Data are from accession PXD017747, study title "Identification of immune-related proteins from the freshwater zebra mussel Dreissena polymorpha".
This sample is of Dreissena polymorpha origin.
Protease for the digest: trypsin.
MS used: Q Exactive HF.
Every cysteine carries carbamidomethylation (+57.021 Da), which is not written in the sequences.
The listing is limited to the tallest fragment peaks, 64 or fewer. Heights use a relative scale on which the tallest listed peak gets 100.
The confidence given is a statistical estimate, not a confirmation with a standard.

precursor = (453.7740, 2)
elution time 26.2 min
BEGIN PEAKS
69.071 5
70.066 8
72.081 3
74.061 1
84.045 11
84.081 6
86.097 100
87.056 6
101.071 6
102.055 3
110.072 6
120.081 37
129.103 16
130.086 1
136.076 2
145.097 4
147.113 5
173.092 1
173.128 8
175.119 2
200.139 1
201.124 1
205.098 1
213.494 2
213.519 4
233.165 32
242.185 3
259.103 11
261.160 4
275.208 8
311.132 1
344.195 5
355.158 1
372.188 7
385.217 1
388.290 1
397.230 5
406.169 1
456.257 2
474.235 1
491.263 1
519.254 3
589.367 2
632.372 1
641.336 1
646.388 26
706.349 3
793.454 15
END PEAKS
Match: [+43.0058]-ASGFLLKK, 55%; DKQFLKK, 10%
Explained peaks under the best match: 84.08 = imm(K-NH3); 86.10 = imm(L/I); 87.06 = a(1); 120.08 = imm(F); 129.10 = y(1)-H2O; 130.09 = y(1)-NH3; 147.11 = y(1); 205.10 = GF internal; 233.17 = FL-CO internal; 242.19 = LK internal; 259.10 = b(3); 261.16 = FL internal; 275.21 = y(2); 388.29 = y(3); 406.17 = b(4); 491.26 = a(5); 519.25 = b(5)